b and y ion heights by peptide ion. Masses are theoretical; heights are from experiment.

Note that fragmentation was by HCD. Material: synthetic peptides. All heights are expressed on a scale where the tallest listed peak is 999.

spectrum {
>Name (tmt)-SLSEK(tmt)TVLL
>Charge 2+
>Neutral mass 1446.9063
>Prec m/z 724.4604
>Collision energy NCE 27
idx	mass/charge	Height	Annotation
1	245.186	20	y2
2	317.202	50	b1
3	430.286	60	b2
4	502.313	70	b5^2
5	517.318	20	b3
6	552.837	130	b6^2
7	566.363	20	y8^2
8	602.371	889	b7^2
9	646.361	50	b4
10	658.913	999	b8^2
11	802.560	50	y5
12	1018.635	50	y7
13	1131.719	30	y8
}

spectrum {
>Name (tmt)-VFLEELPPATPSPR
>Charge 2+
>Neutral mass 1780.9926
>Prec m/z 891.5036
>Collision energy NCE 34
idx	mass/charge	Height	Annotation
1	175.119	50	y1
2	272.172	100	y2
3	329.239	849	b1
4	359.204	20	y3
5	411.727	20	y8^2
6	456.257	190	y4
7	476.307	509	b2
8	557.304	70	y5
9	589.391	290	b3
10	628.341	10	y6
11	718.434	330	b4
12	725.394	100	y7
13	822.447	999	y8
14	847.476	669	b5
15	935.531	230	y9
16	960.560	599	b6
17	1057.613	30	b7
18	1064.573	140	y10
19	1193.616	140	y11
20	1306.700	70	y12
21	1326.751	20	b10
22	1453.769	120	y13
}

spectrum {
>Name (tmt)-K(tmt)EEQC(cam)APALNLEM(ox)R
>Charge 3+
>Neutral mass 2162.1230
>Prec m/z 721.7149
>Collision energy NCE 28
idx	mass/charge	Height	Annotation
1	322.154	214	y2
2	358.739	143	b2^2
3	423.260	214	b3^2
4	480.253	143	y8^2
5	487.290	214	b4^2
6	567.305	428	b5^2
7	602.823	999	b6^2
8	686.868	285	b8^2
9	743.410	143	b9^2
10	800.432	214	b10^2
11	856.974	71	b11^2
12	921.495	214	b12^2
13	959.498	285	y8
}

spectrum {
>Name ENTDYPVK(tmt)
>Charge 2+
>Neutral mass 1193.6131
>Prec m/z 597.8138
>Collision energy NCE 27
idx	mass/charge	Height	Annotation
1	244.093	50	b2
2	345.140	20	b3
3	368.234	60	y4^2
4	376.276	110	y1
5	460.167	70	b4
6	475.344	50	y2
7	572.397	999	y3
8	623.231	70	b5
9	735.460	100	y4
10	850.487	40	y5
11	951.535	30	y6
}

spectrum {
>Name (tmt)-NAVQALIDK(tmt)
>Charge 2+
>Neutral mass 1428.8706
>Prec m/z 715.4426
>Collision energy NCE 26
idx	mass/charge	Height	Annotation
1	344.213	180	b1
2	376.276	999	y1
3	415.250	300	b2
4	491.303	230	y2
5	514.319	390	b3
6	604.387	200	y3
7	642.377	210	b4
8	713.414	230	b5
9	717.471	210	y4
10	788.508	270	y5
11	826.498	290	b6
12	916.567	360	y6
13	939.582	190	b7
14	1015.635	170	y7
15	1054.609	649	b8
16	1086.672	120	y8
}

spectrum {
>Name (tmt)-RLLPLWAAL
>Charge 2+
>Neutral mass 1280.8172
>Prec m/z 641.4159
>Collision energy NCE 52
idx	mass/charge	Height	Annotation
1	132.102	500	y1
2	203.139	200	y2
3	355.250	999	b4^2
4	386.271	759	b1
5	411.792	190	b5^2
6	499.355	190	b2
7	504.831	30	b6^2
8	612.439	190	b3
9	709.492	100	b4
10	822.576	160	b5
11	1008.656	10	b6
}

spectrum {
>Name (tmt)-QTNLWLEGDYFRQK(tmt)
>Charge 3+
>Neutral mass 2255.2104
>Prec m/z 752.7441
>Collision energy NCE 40
idx	mass/charge	Height	Annotation
1	120.081	210	imm(F)
2	330.721	40	y3^2
3	358.229	509	b1
4	376.276	999	y1
5	404.256	40	y4^2
6	459.276	230	b2
7	485.787	749	y5^2
8	504.334	400	y2
9	571.811	190	y7^2
10	573.319	769	b3
11	636.333	50	y8^2
12	660.435	40	y3
13	686.403	899	b4
14	692.875	60	y9^2
15	785.914	120	y10^2
16	807.504	70	y4
17	842.456	90	y11^2
18	872.483	360	b5
19	876.949	70	b12^2
20	950.002	150	y13^2
21	970.567	290	y5
22	985.567	160	b6
23	1085.594	50	y6
24	1142.616	230	y7
25	1271.658	230	y8
26	1286.658	150	b9
27	1384.742	210	y9
28	1570.822	120	y10
}

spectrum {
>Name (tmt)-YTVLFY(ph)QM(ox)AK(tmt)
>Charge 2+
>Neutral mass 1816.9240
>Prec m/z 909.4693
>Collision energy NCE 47
idx	mass/charge	Height	Annotation
1	376.276	350	y1
2	393.234	729	b1
3	447.313	270	y2
4	494.281	999	b2
5	593.350	659	b3
6	594.348	110	y3
7	706.434	470	b4
8	853.502	180	b5
9	1096.532	20	b6
}

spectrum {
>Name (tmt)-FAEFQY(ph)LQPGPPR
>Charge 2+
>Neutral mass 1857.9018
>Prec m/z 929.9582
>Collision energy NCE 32
idx	mass/charge	Height	Annotation
1	175.119	150	y1
2	272.172	60	y2
3	369.224	300	y3
4	377.239	549	b1
5	426.246	90	y4
6	448.276	360	b2
7	523.299	999	y5
8	577.318	539	b3
9	651.357	150	y6
10	724.387	210	b4
11	764.441	110	y7
12	852.445	220	b5
13	1007.471	100	y8
14	1095.475	170	b6
15	1135.530	50	y9
16	1208.559	140	b7
17	1282.598	240	y10
18	1336.618	430	b8
19	1411.641	80	y11
20	1482.678	200	y12
21	1490.692	70	b10
22	1684.797	60	b12
}

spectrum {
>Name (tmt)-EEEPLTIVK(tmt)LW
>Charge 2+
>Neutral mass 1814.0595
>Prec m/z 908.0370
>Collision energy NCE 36
idx	mass/charge	Height	Annotation
1	359.213	240	b1
2	488.255	380	b2
3	617.298	749	b3
4	675.439	280	y3
5	714.351	110	b4
6	749.450	999	b9^2
7	774.508	260	y4
8	805.992	490	b10^2
9	827.435	240	b5
10	887.592	120	y5
11	928.482	390	b6
12	988.639	190	y6
13	1041.567	270	b7
14	1140.635	370	b8
15	1198.776	519	y8
16	1327.819	130	y9
17	1456.861	160	y10
}

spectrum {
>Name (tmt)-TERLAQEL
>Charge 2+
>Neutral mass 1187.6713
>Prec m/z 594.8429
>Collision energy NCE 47
idx	mass/charge	Height	Annotation
1	132.102	699	y1
2	331.218	633	b1
3	365.226	100	b4^2
4	400.745	133	b5^2
5	460.260	999	b2
6	464.774	266	b6^2
7	529.296	133	b7^2
8	729.425	266	y6
9	800.483	166	b5
10	858.468	133	y7
11	928.541	33	b6
}

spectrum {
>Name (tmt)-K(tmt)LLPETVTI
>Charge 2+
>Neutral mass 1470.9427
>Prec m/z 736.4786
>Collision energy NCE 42
idx	mass/charge	Height	Annotation
1	132.102	94	y1
2	233.150	294	y2
3	455.828	59	b4^2
4	520.349	999	b5^2
5	570.873	541	b6^2
6	587.428	446	b1
7	620.407	47	b7^2
8	700.512	353	b2
9	813.596	376	b3
10	1039.692	94	b5
11	1140.739	59	b6
}

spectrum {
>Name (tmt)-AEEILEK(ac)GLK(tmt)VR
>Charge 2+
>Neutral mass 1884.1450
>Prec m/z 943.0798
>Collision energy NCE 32
idx	mass/charge	Height	Annotation
1	175.119	769	y1
2	301.207	579	b1
3	430.250	809	b2
4	559.292	999	b3
5	631.445	190	y3
6	663.937	130	y9^2
7	672.377	899	b4
8	728.458	290	y10^2
9	785.461	599	b5
10	792.980	130	y11^2
11	801.551	500	y5
12	806.490	340	b10^2
13	856.024	370	b11^2
14	914.503	609	b6
15	971.656	739	y6
16	1100.699	350	y7
17	1213.783	410	y8
18	1326.867	420	y9
19	1455.910	360	y10
20	1611.972	130	b10
21	1711.041	160	b11
}